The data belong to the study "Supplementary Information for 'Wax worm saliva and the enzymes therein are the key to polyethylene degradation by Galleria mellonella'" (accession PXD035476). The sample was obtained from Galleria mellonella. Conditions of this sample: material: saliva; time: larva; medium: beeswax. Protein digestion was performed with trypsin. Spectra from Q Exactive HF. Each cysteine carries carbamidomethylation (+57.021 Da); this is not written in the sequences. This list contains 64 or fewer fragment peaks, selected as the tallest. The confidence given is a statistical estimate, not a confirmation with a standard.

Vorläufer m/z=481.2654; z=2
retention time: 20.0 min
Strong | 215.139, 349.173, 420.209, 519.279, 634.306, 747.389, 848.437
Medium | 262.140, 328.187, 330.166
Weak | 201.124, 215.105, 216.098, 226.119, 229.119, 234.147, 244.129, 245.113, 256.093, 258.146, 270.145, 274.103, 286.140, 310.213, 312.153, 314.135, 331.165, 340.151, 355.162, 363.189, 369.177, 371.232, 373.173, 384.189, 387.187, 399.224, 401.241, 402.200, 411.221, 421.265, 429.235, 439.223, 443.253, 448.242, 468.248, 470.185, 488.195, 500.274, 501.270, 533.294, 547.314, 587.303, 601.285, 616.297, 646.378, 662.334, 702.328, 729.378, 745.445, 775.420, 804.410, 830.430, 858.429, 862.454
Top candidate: ITIDVASDK - firm
Formula: C41H72N10O16; Precursor mass error: +3.6 ppm; Share of listed intensity explained: 87%; Bonds covered: 7 of 8; Protein: Basic juvenile hormone-suppressible protein 1 (LOC113509921, A0A6J1WF64); Residues: 520-528; Measured neutral mass: 960.516 Da; Order taken from the database: D8-K9
Peak labels: 201.12 int ID-CO, 215.11 int DV, 215.14 b2, 229.12 int ID, 244.13 y2-H2O, 245.11 y2-NH3, 256.09 int ASD-H2O, 258.15 int VAS, 262.14 y2, 274.10 int ASD, 286.14 int DVA, 310.21 b3-H2O, 312.15 int TID-H2O, 328.19 int IDV, 330.17 int TID, 331.17 y3-H2O, 349.17 y3, 373.17 int DVAS, 399.22 int IDVA, 402.20 y4-H2O, 420.21 y4, 429.24 int TIDV, 443.25 b4, 501.27 y5-H2O, 519.28 y5, 616.30 y6-H2O, 634.31 y6, 729.38 y7-H2O, 747.39 y7, 830.43 y8-H2O, 848.44 y8
Another precursor seems to contribute: VSIDVVSDK, charge 2, m/z 481.26; its peaks: 448.24 y4, 547.31 y5, 662.33 y6, 775.42 y7, 862.45 y8